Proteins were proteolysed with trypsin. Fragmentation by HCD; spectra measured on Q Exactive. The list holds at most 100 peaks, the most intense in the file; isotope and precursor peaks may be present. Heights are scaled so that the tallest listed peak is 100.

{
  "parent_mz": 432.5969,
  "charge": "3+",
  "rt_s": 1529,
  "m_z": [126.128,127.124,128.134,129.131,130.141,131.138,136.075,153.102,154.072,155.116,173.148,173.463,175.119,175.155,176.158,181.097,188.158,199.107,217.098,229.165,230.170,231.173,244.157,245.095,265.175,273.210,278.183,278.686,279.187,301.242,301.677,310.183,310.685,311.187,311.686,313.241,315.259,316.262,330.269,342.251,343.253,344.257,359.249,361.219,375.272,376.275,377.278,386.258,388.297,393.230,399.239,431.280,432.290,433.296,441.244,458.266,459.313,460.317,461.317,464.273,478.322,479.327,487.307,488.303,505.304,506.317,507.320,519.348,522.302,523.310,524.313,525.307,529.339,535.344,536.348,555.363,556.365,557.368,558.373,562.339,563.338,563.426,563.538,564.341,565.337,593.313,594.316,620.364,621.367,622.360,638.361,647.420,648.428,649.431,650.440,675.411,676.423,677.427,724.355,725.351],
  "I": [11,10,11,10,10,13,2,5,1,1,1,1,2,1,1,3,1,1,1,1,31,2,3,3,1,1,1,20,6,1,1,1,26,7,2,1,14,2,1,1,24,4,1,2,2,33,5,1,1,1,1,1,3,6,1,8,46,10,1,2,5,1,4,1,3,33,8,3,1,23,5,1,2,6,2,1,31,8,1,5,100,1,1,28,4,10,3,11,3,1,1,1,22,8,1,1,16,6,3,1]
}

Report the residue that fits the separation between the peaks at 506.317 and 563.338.
Here the gap is 57.021, a match for glycine (G) with its residue mass of 57.021.

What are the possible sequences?
[TMT6plex]-LYGLPM[Oxidation]K[TMT6plex]
Est. probability: 98%

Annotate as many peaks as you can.
mz,ion
126.128,reporter
127.124,reporter
128.134,reporter
129.131,reporter
130.141,reporter
131.138,reporter
136.075,immonium Y
217.098,int PM[Oxidation]-28
230.170,whole tag
231.173,whole tag 13C
245.095,int PM[Oxidation]
278.686,y3-64^2
279.187,y3-64^2 13C
310.685,y3^2
311.187,y3^2 13C
311.686,y3^2 13C2
315.259,a1
316.262,a1 13C
343.253,b1
344.257,b1 13C
359.249,y1-17
376.275,y1
377.278,y1 13C
459.313,y2-64
460.317,y2-64 13C
461.317,y2-64 13C2
478.322,a2
479.327,a2 13C
488.303,b2-18
506.317,b2
507.320,b2 13C
523.310,y2
524.313,y2 13C
535.344,a3
536.348,a3 13C
556.365,y3-64
557.368,y3-64 13C
558.373,y3-64 13C2
563.338,b3
564.341,b3 13C
620.364,y3
621.367,y3 13C
648.428,a4
649.431,a4 13C
650.440,a4 13C2
676.423,b4
677.427,b4 13C

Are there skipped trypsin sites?
The peptide contains none.

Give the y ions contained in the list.
y1, y2 and y3.